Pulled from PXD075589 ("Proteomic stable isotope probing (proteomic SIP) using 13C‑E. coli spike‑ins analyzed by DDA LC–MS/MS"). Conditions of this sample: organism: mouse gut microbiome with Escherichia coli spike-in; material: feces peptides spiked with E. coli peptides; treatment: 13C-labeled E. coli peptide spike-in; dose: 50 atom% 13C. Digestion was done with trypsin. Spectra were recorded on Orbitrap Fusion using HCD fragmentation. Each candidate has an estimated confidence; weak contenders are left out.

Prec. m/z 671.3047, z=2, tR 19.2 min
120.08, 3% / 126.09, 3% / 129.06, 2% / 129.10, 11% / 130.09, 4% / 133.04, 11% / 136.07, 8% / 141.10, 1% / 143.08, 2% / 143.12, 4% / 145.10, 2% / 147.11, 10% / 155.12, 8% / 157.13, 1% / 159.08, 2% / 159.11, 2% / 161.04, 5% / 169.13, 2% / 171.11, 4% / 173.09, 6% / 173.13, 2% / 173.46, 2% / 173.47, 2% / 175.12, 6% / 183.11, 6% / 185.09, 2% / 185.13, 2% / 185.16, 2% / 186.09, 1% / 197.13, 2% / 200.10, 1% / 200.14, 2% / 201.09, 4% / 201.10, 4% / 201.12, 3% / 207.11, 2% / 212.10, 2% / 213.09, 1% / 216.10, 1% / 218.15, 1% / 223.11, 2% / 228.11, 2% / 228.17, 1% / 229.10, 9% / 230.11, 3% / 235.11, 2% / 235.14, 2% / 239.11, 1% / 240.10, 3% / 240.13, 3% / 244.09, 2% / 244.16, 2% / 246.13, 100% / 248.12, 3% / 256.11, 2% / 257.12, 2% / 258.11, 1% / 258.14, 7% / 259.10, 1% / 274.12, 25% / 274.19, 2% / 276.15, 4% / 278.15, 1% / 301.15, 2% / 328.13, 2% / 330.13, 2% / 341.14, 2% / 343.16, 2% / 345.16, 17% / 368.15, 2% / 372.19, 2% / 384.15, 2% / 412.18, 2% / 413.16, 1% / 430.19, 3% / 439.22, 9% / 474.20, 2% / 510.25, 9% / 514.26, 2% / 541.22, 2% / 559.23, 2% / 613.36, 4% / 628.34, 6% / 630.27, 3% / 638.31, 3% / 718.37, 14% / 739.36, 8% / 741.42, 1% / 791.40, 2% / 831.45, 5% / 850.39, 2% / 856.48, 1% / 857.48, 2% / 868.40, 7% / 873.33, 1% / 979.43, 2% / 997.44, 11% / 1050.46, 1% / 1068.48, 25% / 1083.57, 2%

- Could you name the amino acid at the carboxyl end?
  Lysine (K).

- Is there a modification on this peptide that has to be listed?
  Yes. To report: carbamidomethylation on C1.

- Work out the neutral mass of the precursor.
  A neutral mass of 1340.595 Da follows from (m/z − 1.00728) × 2.

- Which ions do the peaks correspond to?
  246.13 a2, 274.12 b2, 1068.48 y9, 345.16 b3, 129.10 y1-H2O, 133.04 a1, 997.44 y8, 147.11 y1, 439.22 y3, 510.25 y4, 136.07 immonium Y, 739.36 y6, 868.40 y7, 258.14 y2-H2O, 173.09 int. AE-CO, 276.15 y2, 201.09 int. AE, 130.09 y1-NH3, 230.11 int. TQ, 430.19 int. ETQA, 638.31 y5, 301.15 int. TQA, 979.43 y8-H2O, 330.13 int. AEE, 474.20 b4, 850.39 y7-H2O, 185.13 int. LA, 235.11 int. AY, 212.10 int. TQ-H2O, 207.11 int. AY-CO, 256.11 b2-H2O, 200.10 int. QA, 1050.46 y9-H2O, 157.13 int. LA-CO

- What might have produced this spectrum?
  C[+57.0215]LAEETQAYEK
Certainty: 0.99
Other possibilities: none close

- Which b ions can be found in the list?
  b2, b3 and b4.